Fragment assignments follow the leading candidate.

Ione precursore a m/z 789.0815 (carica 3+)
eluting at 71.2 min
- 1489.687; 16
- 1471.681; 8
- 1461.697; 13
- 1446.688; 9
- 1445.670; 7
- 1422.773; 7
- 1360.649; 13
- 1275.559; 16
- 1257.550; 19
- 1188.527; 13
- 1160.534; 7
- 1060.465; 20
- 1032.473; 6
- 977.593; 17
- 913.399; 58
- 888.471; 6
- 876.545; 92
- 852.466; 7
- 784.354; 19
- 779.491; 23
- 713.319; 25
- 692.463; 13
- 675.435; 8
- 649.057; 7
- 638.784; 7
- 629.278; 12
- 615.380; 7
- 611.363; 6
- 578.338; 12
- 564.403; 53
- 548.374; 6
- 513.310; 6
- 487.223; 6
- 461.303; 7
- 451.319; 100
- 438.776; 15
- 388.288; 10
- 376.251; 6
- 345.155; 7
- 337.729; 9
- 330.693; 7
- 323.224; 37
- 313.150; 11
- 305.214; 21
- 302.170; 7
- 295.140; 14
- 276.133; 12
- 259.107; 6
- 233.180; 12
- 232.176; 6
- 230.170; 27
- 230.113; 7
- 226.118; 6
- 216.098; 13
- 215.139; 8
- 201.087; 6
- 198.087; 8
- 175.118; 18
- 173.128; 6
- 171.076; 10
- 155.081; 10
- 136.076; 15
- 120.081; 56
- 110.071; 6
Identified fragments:
y(1)	451.319
y(5)	876.545
b(9)	913.399
immonium F	120.081
y(2)	564.403
b(7)	713.319
y(4)	779.491
tag ion	305.214
b(10)	1060.465
b(8)	784.354
b(12)-H2O	1257.550
y(6)	977.593
b(14)	1489.687
b(12)	1275.559
y(5)++	438.776
internal PSQ-H2O	295.140
b(11)	1188.527
y(3)	692.463
a(14)	1461.697
internal QS	216.098
b(12)-H2O++	629.278
internal FQ	276.133
internal PSQ	313.150
internal GP	155.081
y(3)-NH3	675.435
internal QS-H2O	198.087
internal LT	215.139
b(14)-H2O	1471.681
internal SLT	302.170
a(11)	1160.534
internal EA	201.087
b(5)	487.223
a(10)	1032.473
Potential peptides:
  SRGEGPEAEFQSLTPSQIK(+304.21) | 99%
Modified residues: a TMTpro tag on K19 | Elemental formula: C96[13C]7H166N26[15N]2O35 | Error: -0.8 ppm | Protein: Uncharacterized protein C1orf198 (C1orf198, Q9H425) | Location: 198-216 | Protein's organism: Homo sapiens | Precursor neutral mass: 2364.223 Da | Stretches of unproven order: S1-G5, P6-E7

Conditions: Material from Homo sapiens was analysed. Digestion: trypsin. How were the spectra acquired? On Orbitrap Exploris 480, using HCD.